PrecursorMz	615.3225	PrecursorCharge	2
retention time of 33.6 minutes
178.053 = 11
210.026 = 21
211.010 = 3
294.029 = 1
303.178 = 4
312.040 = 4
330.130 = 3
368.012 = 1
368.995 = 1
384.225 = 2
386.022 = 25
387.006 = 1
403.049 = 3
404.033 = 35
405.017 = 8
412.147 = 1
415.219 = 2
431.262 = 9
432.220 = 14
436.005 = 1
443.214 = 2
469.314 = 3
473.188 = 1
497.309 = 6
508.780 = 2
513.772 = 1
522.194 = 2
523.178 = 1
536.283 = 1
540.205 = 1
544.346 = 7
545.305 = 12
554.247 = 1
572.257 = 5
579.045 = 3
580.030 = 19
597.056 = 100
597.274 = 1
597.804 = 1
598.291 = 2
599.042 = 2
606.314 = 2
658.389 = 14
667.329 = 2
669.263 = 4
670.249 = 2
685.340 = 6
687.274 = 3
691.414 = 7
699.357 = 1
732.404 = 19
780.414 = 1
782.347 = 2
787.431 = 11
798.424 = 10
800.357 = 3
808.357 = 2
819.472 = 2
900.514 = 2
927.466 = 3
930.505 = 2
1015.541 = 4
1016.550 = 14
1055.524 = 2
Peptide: VDDLELLEQR
Probability correct: 99%
PTMs: none | Formula: C52H88N14O20 | Precursor error: +0.4 ppm | Matched intensity: 23% | Bond coverage: 8 of 9 | Organism: Staphylococcus aureus | Precursor neutral mass: 1228.630 Da | Residues the ladder does not order: V1-D2
Ions assigned:
178.053 = 11 ?
210.026 = 21 ?
211.010 = 3 ?
294.029 = 1 ?
303.178 = 4 y2
312.040 = 4 ?
330.130 = 3 b3
368.012 = 1 ?
368.995 = 1 ?
384.225 = 2 ?
386.022 = 25 ?
387.006 = 1 ?
403.049 = 3 ?
404.033 = 35 ?
405.017 = 8 ?
412.147 = 1 ?
415.219 = 2 a4
431.262 = 9 ?
432.220 = 14 y3
436.005 = 1 ?
443.214 = 2 b4
469.314 = 3 ?
473.188 = 1 internal-DDLE
497.309 = 6 ?
508.780 = 2 ?
513.772 = 1 ?
522.194 = 2 ?
523.178 = 1 ?
536.283 = 1 ?
540.205 = 1 ?
544.346 = 7 ?
545.305 = 12 y4
554.247 = 1 b5-H2O
572.257 = 5 b5
579.045 = 3 ?
580.030 = 19 ?
597.056 = 100 ?
597.274 = 1 ?
597.804 = 1 ?
598.291 = 2 ?
599.042 = 2 ?
606.314 = 2 prec-H2O^2
658.389 = 14 y5
667.329 = 2 b6-H2O
669.263 = 4 ?
670.249 = 2 ?
685.340 = 6 b6
687.274 = 3 ?
691.414 = 7 ?
699.357 = 1 ?
732.404 = 19 ?
780.414 = 1 b7-H2O
782.347 = 2 ?
787.431 = 11 y6
798.424 = 10 b7
800.357 = 3 ?
808.357 = 2 ?
819.472 = 2 ?
900.514 = 2 y7
927.466 = 3 b8
930.505 = 2 ?
1015.541 = 4 y8
1016.550 = 14 ?
1055.524 = 2 b9

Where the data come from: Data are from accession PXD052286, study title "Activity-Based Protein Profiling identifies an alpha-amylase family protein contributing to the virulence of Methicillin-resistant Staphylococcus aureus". The material is from Staphylococcus aureus. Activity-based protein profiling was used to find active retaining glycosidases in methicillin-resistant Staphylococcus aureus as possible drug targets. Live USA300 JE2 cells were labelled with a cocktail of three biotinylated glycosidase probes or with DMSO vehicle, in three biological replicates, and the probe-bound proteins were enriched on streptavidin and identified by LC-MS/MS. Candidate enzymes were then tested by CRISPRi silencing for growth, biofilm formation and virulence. Experimental condition: strain: USA300 JE2; material: cells; medium: tryptic soy agar with 100 mM MgCl2; time: 24 h growth; extract: streptavidin enrichment of probe-labelled proteins. Proteolytic enzyme: trypsin. The measurements used LTQ Orbitrap as the mass spectrometer and CID for fragmentation.